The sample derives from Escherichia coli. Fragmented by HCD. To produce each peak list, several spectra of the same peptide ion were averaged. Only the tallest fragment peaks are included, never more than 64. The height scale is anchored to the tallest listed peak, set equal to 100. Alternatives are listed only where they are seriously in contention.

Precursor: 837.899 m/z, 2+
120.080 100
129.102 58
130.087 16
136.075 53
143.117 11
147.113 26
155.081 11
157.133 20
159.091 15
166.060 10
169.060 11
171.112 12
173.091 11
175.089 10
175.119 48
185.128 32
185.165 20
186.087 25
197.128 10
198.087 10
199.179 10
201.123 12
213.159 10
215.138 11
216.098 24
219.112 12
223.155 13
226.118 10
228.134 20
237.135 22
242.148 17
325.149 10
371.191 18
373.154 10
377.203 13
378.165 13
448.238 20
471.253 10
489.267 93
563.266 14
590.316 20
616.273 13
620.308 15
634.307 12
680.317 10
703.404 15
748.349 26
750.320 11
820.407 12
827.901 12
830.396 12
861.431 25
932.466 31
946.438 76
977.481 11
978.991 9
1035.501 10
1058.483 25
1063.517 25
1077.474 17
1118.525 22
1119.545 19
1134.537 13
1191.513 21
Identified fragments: 175.119 -> y1 +R; 750.320 -> y5; 946.438 -> y7 +PV; 1077.474 -> y8 +M; 1191.513 -> y9 +N; 185.128 -> b2 +IA; 371.191 -> b4 +AD; 157.133 -> a2; 120.080 -> imm(F)
Top hit: IAADLNMPVFMHC[+57.0215]R (confident, 99%)
Theoretical neutral mass: 1673.7840 Da; Bond coverage: 7 of 13; Organism: Escherichia coli; Order not shown by the fragments: I1-A2, A3-D4, P8-V9, F10-C13